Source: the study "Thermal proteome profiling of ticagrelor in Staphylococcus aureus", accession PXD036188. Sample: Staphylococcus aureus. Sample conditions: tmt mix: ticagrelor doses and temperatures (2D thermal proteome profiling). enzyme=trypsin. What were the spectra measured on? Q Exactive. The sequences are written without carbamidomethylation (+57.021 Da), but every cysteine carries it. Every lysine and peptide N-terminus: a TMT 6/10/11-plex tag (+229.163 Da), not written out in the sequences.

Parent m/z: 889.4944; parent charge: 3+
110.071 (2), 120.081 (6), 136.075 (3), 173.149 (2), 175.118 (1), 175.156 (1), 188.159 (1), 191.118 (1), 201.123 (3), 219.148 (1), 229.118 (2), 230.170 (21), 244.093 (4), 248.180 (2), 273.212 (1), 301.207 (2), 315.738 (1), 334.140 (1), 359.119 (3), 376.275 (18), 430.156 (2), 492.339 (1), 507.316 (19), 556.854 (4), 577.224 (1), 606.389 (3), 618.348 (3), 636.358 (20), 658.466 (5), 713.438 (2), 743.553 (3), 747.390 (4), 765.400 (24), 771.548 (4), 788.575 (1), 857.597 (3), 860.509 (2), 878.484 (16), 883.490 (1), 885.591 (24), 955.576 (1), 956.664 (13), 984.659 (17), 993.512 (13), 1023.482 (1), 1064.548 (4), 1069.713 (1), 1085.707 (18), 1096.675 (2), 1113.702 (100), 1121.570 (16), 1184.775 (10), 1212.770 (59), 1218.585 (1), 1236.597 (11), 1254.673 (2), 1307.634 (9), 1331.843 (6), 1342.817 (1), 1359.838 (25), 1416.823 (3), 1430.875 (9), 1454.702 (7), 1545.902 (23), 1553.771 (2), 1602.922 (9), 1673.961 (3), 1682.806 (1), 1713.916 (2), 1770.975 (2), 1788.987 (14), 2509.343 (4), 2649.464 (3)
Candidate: AKLNVEVFADGADIEEMK
Match probability: 0.99
Elemental formula: C110[13C]12H199N24[15N]3O36S | Theoretical neutral mass: 2665.4605 Da | Precursor mass error: +0.3 ppm | Cleavages seen: 17 of 17 | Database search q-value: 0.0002 | Precursor neutral mass: 2665.461 Da | Residues whose order the peaks leave open: none
What each peak is: 376.275 is y(1), 507.316 is y(2), 636.358 is y(3), 765.400 is y(4), 878.484 is y(5), 993.512 is y(6), 1064.548 is y(7), 1121.570 is y(8), 1236.597 is y(9), 1307.634 is y(10), 1454.702 is y(11), 1553.771 is y(12), 1682.806 is y(13), 301.207 is b(1), 658.466 is b(2), 771.548 is b(3), 885.591 is b(4), 984.659 is b(5), 1113.702 is b(6), 1212.770 is b(7), 1359.838 is b(8), 1430.875 is b(9), 1545.902 is b(10), 1602.922 is b(11), 1673.961 is b(12), 1788.987 is b(13), 618.348 is y(3)-H2O, 747.390 is y(4)-H2O, 1218.585 is y(9)-H2O, 1096.675 is b(6)-NH3, 1342.817 is b(8)-NH3, 1770.975 is b(13)-H2O, 273.212 is a(1), 743.553 is a(3), 857.597 is a(4), 956.664 is a(5), 1085.707 is a(6), 1184.775 is a(7), 1331.843 is a(8), 883.490 is precursor-H2O³⁺, 201.123 is internal VE-CO, 229.118 is internal VE, 244.093 is internal ADG, 334.140 is internal FAD, 359.119 is internal DGAD, 120.081 is F immonium, 230.170 is intact tag